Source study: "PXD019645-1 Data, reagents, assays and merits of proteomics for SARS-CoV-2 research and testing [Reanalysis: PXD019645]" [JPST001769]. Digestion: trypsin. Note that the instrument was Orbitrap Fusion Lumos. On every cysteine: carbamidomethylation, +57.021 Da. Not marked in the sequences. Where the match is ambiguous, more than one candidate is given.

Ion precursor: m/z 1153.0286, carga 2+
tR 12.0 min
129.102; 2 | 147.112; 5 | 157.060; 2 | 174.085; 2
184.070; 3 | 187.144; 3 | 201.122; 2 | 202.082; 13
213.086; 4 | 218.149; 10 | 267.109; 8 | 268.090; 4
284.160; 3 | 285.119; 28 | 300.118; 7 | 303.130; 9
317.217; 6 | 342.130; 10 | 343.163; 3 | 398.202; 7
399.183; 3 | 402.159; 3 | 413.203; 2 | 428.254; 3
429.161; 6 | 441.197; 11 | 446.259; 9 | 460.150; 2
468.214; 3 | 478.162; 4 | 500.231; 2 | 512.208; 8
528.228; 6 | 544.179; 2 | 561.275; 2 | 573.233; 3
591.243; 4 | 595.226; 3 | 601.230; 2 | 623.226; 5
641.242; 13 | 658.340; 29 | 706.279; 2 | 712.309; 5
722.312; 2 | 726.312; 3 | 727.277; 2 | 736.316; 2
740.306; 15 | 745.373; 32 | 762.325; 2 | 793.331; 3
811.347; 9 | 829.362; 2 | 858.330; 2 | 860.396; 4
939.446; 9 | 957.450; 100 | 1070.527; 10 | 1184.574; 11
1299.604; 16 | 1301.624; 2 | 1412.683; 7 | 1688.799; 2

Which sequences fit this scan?
- NSTLSDSGMIDNLPDSPDEVAK (confidence 99%)

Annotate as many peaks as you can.
957.45: y9; 745.37: y7; 658.34: y6; 285.12: b3-18; 1299.60: y12; 641.24: internal-PDSPDE; 202.08: b2; 1184.57: y11; 441.20: internal-PDEV; 218.15: y2; 342.13: internal-PDE; 1070.53: y10; 446.26: y4; 939.45: y9-18; 303.13: b3; 398.20: b4-18; 300.12: internal-PDS; 1412.68: y13; 429.16: internal-SPDE; 317.22: y3; 147.11: y1; 213.09: internal-PD; 860.40: y8; 428.25: y4-18; 399.18: b4-17; 184.07: b2-18; 129.10: y1-18; 174.09: a2; 413.20: internal-LPDS; 201.12: y2-17; 762.33: b8

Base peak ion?
The peak at m/z 957.450 belongs to y9, i.e. the last 9 residues (PDSPDEVAK), charge 1+.

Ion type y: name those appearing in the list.
y1, y2, y3, y4, y6, y7, y8, y9, y10, y11, y12 and y13.